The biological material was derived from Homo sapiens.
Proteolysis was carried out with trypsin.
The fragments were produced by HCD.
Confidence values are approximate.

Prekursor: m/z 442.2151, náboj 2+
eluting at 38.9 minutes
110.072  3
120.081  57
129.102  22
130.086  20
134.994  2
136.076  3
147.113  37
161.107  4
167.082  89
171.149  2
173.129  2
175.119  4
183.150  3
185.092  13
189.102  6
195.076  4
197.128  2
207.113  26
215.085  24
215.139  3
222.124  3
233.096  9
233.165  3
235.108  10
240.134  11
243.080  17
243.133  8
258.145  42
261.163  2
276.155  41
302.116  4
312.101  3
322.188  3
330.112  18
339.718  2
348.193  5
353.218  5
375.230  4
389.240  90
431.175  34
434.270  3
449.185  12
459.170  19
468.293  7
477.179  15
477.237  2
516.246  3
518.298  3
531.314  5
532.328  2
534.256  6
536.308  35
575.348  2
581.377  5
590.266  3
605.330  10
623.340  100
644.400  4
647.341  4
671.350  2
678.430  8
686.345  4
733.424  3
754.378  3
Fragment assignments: immonium F = 120.081; y1-H2O+ = 129.102; y1-NH3+ = 130.086; y1+ = 147.113; internal SF-CO = 207.113; internal LE-CO = 215.139; a2+ = 233.096; internal SF = 235.108; b2-H2O+ = 243.080; internal LE = 243.133; y2-H2O+ = 258.145; y2+ = 276.155; b3-H2O+ = 330.112; internal SFL = 348.193; y3+ = 389.240; b4-H2O+ = 477.179; internal SFLE = 477.237; y4-H2O+ = 518.298; y4+ = 536.308; b5-H2O+ = 590.266; y5-H2O+ = 605.330; y5+ = 623.340; y6+ = 754.378
Match: Q[Deamidated]MSFLEK
How sure: 99%
Chemical formula: C39H62N8O13S
Error: -0.1 ppm
Backbone bonds with an ion: 6 of 6
Neutral mass: 882.416 Da